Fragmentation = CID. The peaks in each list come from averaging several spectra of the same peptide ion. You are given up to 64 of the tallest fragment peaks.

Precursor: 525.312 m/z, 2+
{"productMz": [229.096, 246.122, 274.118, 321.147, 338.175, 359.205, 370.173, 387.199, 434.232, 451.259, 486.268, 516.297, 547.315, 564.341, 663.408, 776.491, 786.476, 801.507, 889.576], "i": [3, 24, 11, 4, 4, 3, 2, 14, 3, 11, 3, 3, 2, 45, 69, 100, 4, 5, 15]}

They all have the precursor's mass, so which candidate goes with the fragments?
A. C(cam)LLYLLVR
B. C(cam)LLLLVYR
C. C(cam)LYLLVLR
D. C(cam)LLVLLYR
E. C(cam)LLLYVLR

The answer is D, C(cam)LLVLLYR. Matching b and y ions: 5 for A, 6 for B, 3 for C, 9 for D and 5 for E.

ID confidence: firm
Explained peaks: 338.175 [y2], 451.259 [y3], 564.341 [y4], 663.408 [y5], 776.491 [y6], 889.576 [y7], 274.118 [b2], 387.199 [b3], 486.268 [b4], 321.147 [y2-NH3], 434.232 [y3-NH3], 547.315 [y4-NH3], 246.122 [a2], 359.205 [a3], 516.297 [precursor-H2O++]